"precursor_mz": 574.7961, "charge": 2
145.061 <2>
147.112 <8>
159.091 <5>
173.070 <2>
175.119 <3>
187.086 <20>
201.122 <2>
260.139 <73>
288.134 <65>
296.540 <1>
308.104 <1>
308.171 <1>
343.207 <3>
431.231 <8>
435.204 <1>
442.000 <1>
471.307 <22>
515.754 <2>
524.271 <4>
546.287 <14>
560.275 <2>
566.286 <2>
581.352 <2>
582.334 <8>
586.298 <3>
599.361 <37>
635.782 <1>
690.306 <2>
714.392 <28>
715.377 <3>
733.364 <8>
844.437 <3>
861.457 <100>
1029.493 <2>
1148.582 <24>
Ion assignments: 147.112: y1; 159.091: immonium W; 260.139: a2; 288.134: b2; 431.231: y7²⁺; 435.204: b3; 471.307: y4; 515.754: y8-NH3²⁺; 524.271: y8²⁺; 566.286: p-NH3²⁺; 582.334: y5-NH3; 599.361: y5; 714.392: y6; 844.437: y7-NH3; 861.457: y7; 1148.582: p
Interpretation: TWFDQPARK 99%
Elemental formula: C53H77N15O14
Precursor mass error: +0.2 ppm
Explained intensity: 84%
Backbone bonds with an ion: 6 of 8
Source protein: Large ribosomal subunit protein eL13 (rpl-13, P91128)
Observed mass: 1147.578 Da

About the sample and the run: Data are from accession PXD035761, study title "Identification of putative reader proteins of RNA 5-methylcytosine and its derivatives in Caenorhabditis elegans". Taxon: Caenorhabditis elegans. Conditions of this sample: material: whole worm lysate, RNA bait pulldown; time: gravid adult; medium: NGM plates with E. coli HB101. Proteins were cut into peptides with trypsin. The experiment used Q Exactive as its mass spectrometer. Multiply charged fragments may be listed at their singly charged m/z, since the data were charge-deconvoluted.